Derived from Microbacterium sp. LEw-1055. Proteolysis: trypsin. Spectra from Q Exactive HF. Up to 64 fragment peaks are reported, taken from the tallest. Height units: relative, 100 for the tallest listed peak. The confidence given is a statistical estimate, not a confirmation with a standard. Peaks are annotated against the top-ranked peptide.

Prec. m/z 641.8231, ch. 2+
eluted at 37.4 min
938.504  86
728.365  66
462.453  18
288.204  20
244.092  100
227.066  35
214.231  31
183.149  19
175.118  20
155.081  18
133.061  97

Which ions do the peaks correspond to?
175.118 = y1, 288.204 = y2, 728.365 = y6, 938.504 = y8, 244.092 = b2, 227.066 = b2-NH3

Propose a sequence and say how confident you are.
DQTPLSSHELR, high

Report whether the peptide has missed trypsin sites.
Zero missed sites.

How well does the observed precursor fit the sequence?
The theoretical m/z is 641.8229, which gives an error of +0.2 ppm.

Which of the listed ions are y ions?
y1, y2, y6 and y8.